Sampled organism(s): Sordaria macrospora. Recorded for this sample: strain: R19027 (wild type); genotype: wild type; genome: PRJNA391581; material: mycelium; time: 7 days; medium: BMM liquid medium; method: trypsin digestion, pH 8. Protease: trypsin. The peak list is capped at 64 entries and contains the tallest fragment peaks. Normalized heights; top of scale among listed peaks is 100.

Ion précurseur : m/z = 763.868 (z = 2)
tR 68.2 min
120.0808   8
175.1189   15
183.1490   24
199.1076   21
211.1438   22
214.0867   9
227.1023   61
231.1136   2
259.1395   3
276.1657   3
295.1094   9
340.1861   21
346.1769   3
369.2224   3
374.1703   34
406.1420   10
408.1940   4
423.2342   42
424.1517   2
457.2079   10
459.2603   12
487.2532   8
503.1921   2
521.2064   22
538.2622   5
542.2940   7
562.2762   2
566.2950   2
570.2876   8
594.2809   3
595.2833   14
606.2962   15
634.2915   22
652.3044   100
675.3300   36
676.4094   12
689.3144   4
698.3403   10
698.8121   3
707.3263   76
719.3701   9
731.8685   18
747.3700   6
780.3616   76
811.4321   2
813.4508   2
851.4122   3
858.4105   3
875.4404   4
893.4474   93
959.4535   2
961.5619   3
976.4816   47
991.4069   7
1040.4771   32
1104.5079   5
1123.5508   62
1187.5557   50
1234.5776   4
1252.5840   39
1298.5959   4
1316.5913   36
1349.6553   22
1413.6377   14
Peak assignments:
Imm-F	120.0808
y1	175.1189
a2	183.1490
int PE-CO	199.1076
b2	211.1438
int PE	227.1023
y2-NH3	259.1395
y2	276.1657
int FM(+15.99)	295.1094
b3	340.1861
int PEF	374.1703
int EFM(+15.99)-H2O	406.1420
int FM(+15.99)L	408.1940
y3	423.2342
int EFM(+15.99)	424.1517
a4	459.2603
b4	487.2532
int PEFM(+15.99)	521.2064
y4	538.2622
y10-CH4SO^2	562.2762
b5-CH4SO	570.2876
y10^2	594.2809
y5	595.2833
a5	606.2962
b5	634.2915
y6	652.3044
y12-CH4SO^2	675.3300
y12-NH3^2	698.8121
y12^2	707.3263
precursor-CH4SO^2	731.8685
b6	747.3700
y7	780.3616
b7-CH4SO	811.4321
b7-NH3	858.4105
b7	875.4404
y8	893.4474
y9-CH4SO	976.4816
y9	1040.4771
b10	1104.5079
y10-CH4SO	1123.5508
y10	1187.5557
y11	1316.5913
y12-CH4SO	1349.6553
y12	1413.6377
Peptide call: IPEFM(+15.99)LQGGDFTR
ID confidence: very high
Modifications: oxidation on M5
Molecular formula: C68H103N17O21S
From protein: Peptidyl-prolyl cis-trans isomerase (SMACR_01404, A0A8S8ZUD7)
Observed mass: 1525.721 Da
Termini: one end was not made by the enzyme
Order taken from the database: none